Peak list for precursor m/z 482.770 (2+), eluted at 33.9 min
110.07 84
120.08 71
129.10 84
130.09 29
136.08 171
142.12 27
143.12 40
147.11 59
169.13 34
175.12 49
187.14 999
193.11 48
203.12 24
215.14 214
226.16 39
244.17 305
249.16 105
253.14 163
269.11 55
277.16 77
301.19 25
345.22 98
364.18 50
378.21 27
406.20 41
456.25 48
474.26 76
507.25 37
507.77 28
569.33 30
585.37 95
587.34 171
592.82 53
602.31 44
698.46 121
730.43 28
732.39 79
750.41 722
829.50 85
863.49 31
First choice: TLYLETPK
Estimated probability: 0.99
Competing matches: none in contention
PTMs: none
Formula: C45H73N9O14
Calculated mass: 963.5277 Da
Matched intensity: 75%
Measured neutral mass: 963.525 Da
Ions assigned:
110.07 84 ?
120.08 71 ?
129.10 84 y1-H2O
130.09 29 y1-NH3
136.08 171 imm Y
142.12 27 ?
143.12 40 ?
147.11 59 y1
169.13 34 ?
175.12 49 ?
187.14 999 a2
193.11 48 ?
203.12 24 ?
215.14 214 b2
226.16 39 y2-H2O
244.17 305 y2
249.16 105 internal LY-CO
253.14 163 ?
269.11 55 ?
277.16 77 internal LY
301.19 25 ?
345.22 98 y3
364.18 50 ?
378.21 27 b3
406.20 41 internal YLE
456.25 48 y4-H2O
474.26 76 y4
507.25 37 internal YLET
507.77 28 ?
569.33 30 y5-H2O
585.37 95 ?
587.34 171 y5
592.82 53 ?
602.31 44 ?
698.46 121 ?
730.43 28 ?
732.39 79 y6-H2O
750.41 722 y6
829.50 85 ?
863.49 31 y7

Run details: The sample material stems from Homo sapiens. Frag. method: HCD.